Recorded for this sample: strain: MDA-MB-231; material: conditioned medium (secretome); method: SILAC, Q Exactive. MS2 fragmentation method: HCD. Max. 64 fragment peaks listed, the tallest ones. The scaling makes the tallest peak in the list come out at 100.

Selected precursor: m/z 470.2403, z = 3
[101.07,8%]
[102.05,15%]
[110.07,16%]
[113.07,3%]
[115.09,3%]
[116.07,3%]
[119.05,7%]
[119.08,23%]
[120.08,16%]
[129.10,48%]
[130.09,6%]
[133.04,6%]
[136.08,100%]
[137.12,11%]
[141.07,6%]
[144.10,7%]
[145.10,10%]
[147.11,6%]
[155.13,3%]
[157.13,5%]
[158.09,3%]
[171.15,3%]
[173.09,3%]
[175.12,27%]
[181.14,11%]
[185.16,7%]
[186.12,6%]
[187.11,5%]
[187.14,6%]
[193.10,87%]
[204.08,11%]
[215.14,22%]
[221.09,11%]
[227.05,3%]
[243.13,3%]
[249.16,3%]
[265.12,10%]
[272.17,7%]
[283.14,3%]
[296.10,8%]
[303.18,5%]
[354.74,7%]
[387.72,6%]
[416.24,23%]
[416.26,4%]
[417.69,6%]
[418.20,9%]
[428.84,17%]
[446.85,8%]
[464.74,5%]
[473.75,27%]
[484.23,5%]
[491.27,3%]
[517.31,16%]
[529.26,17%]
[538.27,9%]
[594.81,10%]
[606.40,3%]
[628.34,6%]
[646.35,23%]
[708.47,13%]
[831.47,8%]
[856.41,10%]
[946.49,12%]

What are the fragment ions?
immonium Q at 101.07 | immonium E at 102.05 | immonium Y at 136.08 | y1-NH3 at 158.09 | y1 at 175.12 | internal GK at 186.12 | internal TL-CO at 187.14 | a2 at 193.10 | internal TL at 215.14 | b2 at 221.09 | internal LE at 243.13 | y2 at 303.18 | y6++ at 387.72 | y7++ at 416.24 | y3 at 416.26 | y8-H2O++ at 464.74 | y8++ at 473.75 | y4 at 517.31 | y9-H2O++ at 529.26 | y9++ at 538.27 | y10++ at 594.81 | y5-H2O at 628.34 | y5 at 646.35 | y7 at 831.47 | y8 at 946.49

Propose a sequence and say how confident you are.
GYLEN(deam)GKETLQR - secure

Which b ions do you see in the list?
b2.

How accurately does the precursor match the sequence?
The calculated m/z is 470.2404, so the error is -0.2 ppm.